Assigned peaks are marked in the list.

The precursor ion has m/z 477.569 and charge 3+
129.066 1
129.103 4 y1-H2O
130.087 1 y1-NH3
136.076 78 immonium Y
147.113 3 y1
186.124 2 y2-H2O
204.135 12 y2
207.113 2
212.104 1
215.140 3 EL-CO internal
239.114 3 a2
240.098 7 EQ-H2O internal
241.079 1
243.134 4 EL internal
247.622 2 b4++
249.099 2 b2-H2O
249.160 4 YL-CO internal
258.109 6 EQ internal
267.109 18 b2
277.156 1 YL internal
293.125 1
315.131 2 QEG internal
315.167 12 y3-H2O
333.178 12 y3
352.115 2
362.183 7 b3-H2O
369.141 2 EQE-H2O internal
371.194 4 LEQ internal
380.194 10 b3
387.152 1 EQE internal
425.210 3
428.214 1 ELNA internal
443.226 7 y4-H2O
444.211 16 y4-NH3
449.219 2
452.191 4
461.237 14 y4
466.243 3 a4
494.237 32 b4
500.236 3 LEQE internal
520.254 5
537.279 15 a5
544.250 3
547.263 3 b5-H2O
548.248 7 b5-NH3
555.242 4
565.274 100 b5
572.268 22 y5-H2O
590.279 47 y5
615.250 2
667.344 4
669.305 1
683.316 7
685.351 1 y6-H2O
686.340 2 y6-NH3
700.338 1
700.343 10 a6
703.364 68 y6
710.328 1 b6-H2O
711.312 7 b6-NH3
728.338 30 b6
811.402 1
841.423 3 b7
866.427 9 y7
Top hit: HELNAYLEQEGK - very strong, 99%
Modifications: none; Chemical formula: C62H95N17O22; Calculated mass: 1429.6838 Da; Matched intensity: 93%; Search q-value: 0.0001; Protein's organism: Trichoplusia ni; Order taken from the database: H1-E2

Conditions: The study's record names Spodoptera frugiperda and Trichoplusia ni. Recorded for this sample: strain: High Five; material: cells; extract: tryptic peptides, high pH reversed-phase prefractionated; method: MaxQuant Andromeda peak list, HCD FTMS. Protein digestion was performed with trypsin. Note that fragments of known charge are reported as if singly charged.